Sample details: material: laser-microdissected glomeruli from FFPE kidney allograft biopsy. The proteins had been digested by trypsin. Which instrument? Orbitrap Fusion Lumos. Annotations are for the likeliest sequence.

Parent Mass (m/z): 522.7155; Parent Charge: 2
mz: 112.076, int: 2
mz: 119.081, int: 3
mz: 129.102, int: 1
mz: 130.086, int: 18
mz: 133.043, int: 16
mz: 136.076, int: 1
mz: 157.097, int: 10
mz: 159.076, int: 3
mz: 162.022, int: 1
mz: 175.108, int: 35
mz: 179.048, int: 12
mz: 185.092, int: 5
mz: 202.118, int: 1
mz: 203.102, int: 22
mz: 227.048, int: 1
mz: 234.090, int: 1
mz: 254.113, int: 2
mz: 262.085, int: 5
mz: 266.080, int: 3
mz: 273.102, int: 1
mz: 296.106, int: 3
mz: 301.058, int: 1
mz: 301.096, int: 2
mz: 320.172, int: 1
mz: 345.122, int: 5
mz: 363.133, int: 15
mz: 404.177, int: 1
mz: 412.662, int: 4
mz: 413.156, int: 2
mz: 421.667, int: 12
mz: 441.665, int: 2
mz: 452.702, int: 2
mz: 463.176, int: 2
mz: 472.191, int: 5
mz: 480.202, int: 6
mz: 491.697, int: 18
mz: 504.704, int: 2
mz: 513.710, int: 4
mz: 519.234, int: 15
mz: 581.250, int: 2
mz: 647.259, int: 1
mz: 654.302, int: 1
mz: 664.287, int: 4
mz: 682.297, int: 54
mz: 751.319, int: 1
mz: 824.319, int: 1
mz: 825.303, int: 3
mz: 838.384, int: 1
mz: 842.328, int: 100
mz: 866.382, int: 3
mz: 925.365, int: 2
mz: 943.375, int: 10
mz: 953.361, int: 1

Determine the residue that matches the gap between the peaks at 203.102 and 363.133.
The interval measures 160.031 and matches cysteine (C) with carbamidomethylation, residue mass 160.031.

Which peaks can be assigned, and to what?
179.048  y1
266.080  y2
519.234  y4
842.328  y6
421.667  y6(2+)
943.375  y7
472.191  y7(2+)
203.102  b2
363.133  b3
682.297  b5
866.382  b7
824.319  y6-H2O
825.303  y6-NH3
412.662  y6-H2O(2+)
413.156  y6-NH3(2+)
925.365  y7-H2O
185.092  b2-H2O
345.122  b3-H2O
664.287  b5-H2O
175.108  a2
654.302  a5
838.384  a7
513.710  precursor-H2O(2+)
234.090  internal TC(+57.02)-CO
262.085  internal TC(+57.02)
320.172  internal YR
480.202  internal C(+57.02)YR
581.250  internal TC(+57.02)YR
133.043  immonium C(cam)
136.076  immonium Y

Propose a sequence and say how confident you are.
#1 TTC(+57.02)YRPSC(+57.02) | almost certain, 99%

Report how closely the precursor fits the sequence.
Computed m/z 522.7155, giving 0.0 ppm error.